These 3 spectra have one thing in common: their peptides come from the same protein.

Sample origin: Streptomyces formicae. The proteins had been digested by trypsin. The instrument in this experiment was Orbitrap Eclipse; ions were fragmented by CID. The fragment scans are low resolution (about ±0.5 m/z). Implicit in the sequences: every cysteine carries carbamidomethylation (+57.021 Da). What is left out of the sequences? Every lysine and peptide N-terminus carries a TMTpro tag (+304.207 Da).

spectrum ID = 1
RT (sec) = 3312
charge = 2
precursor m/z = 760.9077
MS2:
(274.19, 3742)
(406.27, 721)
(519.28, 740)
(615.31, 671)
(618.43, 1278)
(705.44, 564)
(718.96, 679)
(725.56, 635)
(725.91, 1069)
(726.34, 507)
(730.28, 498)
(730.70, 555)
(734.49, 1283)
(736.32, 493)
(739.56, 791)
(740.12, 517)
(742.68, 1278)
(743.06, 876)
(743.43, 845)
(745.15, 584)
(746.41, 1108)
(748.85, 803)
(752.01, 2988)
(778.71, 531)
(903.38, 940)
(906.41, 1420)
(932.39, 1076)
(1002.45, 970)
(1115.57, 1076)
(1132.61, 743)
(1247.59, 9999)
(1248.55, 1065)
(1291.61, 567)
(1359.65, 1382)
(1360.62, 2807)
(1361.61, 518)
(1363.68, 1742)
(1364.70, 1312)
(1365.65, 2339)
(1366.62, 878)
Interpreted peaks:
ion	m/z
y2 +VR	274.19
y5 +PED	615.31
y7 +QC	903.38
y8 +V	1002.45
y9 +L	1115.57
b1 +T	406.27
b2 +L	519.28
b3 +V	618.43
b4 +Q	746.41
b5 +C	906.41
b7 +PE	1132.61
b8 +D	1247.59
precursor-H2O^2	752.01
b8 13C	1248.55
Possible peptides:
* TLVQCPEDVR: secure

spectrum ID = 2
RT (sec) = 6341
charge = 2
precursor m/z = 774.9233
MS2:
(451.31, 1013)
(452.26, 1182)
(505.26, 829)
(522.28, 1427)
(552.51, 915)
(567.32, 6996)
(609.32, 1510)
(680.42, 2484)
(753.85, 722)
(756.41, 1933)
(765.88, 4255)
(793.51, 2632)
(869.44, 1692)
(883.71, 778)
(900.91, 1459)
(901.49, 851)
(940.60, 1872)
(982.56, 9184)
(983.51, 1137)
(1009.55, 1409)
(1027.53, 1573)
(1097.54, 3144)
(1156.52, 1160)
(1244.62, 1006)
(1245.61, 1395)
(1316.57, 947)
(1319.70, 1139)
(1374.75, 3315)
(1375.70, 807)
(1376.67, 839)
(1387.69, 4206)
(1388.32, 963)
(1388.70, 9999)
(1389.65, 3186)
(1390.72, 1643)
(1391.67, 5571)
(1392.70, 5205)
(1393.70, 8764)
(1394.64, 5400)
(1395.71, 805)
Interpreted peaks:
ion	m/z
y4	522.28
y5 +S	609.32
y6 +F	756.41
y7 +L	869.44
y8 +L	982.56
y9 +D	1097.54
b1 +F	452.26
b2 +D	567.32
b3 +L	680.42
b4 +L	793.51
b5 +F	940.60
b6 +S	1027.53
b8 +FA	1245.61
b9 +E	1374.75
y4-NH3	505.26
b6-H2O	1009.55
precursor-H2O^2	765.88
y8 13C	983.51
b9 13C	1375.70
Possible peptides:
* FDLLFSFAER: secure

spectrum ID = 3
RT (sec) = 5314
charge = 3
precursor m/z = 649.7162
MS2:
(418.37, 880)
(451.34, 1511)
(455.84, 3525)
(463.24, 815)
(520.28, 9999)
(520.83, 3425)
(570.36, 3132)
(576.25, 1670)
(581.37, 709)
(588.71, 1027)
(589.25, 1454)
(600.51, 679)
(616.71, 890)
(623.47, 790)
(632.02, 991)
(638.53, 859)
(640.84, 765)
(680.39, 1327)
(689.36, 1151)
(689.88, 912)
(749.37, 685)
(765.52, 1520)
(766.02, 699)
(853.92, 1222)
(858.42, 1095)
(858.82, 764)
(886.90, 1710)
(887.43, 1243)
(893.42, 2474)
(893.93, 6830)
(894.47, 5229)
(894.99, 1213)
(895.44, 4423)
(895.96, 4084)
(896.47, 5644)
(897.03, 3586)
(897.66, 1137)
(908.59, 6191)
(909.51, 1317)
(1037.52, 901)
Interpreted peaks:
ion	m/z
y6	570.36
y9^2 +ALR	455.84
y10^2 +E	520.28
b1 +L	418.37
b2 +Y	581.37
b3 +V	680.39
b5 +LD	908.59
b6 +E	1037.52
b9^2 +ALR	689.36
b13^2	858.42
b14^2 +G	886.90
y14^2 or a4	765.52
b5 13C	909.51
Possible peptides:
* LYVLDEALRPVAAGR: secure

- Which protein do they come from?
  Siderophore biosynthesis non-ribosomal peptide synthetase modules, Bacillibactin synthetase component F (KY5_0656c, A0A291Q2H8).